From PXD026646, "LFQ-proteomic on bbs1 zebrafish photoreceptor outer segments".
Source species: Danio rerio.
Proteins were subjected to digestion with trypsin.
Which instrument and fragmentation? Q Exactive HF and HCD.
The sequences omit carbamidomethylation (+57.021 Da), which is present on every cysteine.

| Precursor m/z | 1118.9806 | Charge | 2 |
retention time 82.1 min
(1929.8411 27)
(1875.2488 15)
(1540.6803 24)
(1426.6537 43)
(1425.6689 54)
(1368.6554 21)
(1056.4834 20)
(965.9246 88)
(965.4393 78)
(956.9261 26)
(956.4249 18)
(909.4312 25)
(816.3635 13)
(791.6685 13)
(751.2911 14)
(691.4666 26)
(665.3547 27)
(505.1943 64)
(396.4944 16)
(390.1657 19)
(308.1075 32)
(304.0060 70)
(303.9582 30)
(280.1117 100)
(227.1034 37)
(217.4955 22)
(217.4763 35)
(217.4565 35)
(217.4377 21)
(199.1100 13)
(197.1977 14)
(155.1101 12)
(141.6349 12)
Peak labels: y6 = 665.3547, y8 +ED = 909.4312, y9 +F = 1056.4834, y12 +PNT = 1368.6554, y13 +G = 1425.6689, y14 +D = 1540.6803, y17 +PEY = 1929.8411, y17++ = 965.4393, b2 +CF = 308.1075, y17-H2O++ = 956.4249, y17-NH3++ = 956.9261, a2 = 280.1117, int(PE) = 227.1034, int(PEY) = 390.1657, int(PEYD) = 505.1943
Possible sequences:
1. CFPEYDGPNTFEDAGNYIK (strong, 90%)
Modified residues: only the fixed ones | Formula: C100H137N23O34S | Bond coverage: 7 of 18 | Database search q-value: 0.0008 | Protein's organism: Danio rerio